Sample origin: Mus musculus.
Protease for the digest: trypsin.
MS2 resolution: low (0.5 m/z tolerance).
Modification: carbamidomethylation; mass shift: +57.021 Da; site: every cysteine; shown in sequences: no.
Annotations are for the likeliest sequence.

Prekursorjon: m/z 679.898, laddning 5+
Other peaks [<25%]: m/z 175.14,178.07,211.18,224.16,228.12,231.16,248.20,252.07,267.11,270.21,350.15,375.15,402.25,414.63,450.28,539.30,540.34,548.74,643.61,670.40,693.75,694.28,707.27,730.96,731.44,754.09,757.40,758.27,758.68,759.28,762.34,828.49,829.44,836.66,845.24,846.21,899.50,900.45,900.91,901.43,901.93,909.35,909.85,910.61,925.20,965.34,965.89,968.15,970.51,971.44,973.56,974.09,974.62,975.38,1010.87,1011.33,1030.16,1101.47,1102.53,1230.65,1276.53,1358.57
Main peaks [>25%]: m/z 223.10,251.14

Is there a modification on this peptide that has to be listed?
No.

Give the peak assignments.
175.14 (y1), 402.25 (y3), 539.30 (y4), 270.21 (y4^2+), 670.40 (y5), 757.40 (y6), 828.49 (y7), 899.50 (y8), 970.51 (y9), 1101.47 (y10), 1358.57 (y12), 973.56 (y24^3+), 251.14 (b2), 350.15 (b3), 909.85 (b23^3+), 223.10 (a2), 540.34 (y4 13C), 829.44 (y7 13C), 900.45 (y8 13C), 971.44 (y9 13C)

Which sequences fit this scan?
SYVQFFFGCRDCADHFEQMAAASMHQVR
Probability correct: 0.99